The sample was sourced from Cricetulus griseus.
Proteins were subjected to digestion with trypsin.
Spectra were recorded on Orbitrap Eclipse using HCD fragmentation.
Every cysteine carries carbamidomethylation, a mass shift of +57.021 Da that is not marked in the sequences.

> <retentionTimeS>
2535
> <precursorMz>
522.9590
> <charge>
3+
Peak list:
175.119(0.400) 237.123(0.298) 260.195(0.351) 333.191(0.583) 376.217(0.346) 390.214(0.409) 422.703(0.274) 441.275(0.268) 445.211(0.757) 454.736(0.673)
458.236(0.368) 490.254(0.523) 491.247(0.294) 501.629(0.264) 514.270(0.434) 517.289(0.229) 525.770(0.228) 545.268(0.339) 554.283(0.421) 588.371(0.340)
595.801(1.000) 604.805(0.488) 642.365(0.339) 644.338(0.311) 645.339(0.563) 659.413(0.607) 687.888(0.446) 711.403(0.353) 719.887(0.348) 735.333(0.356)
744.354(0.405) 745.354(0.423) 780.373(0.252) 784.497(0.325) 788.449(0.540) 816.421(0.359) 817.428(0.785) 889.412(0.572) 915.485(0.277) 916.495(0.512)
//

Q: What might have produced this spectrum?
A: KPM[+15.9949]VLGHEAAGTVIK (prob. 0.99)

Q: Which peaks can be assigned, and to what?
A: 595.801 b(12)-H2O++ | 454.736 b(8)++ | 659.413 y(7) | 645.339 b(13)-H2O++ | 788.449 y(8) | 490.254 b(9)++ | 604.805 b(12)++ | 687.888 y(14)-CH4SO++ | 514.270 int PM[+15.9949]VLG | 554.283 b(11)++ | 390.214 b(7)++ | 260.195 y(2) | 719.887 y(14)++ | 588.371 y(6) | 642.365 b(6) | 501.629 prec-CH4SO+++ | 517.289 prec-NH3+++ | 525.770 b(10)++
Likely also present: KVATPVDWK [z=2] - 333.191 y(2) | 644.338 y(5) | 711.403 b(7) | 816.421 y(7) | 915.485 y(8)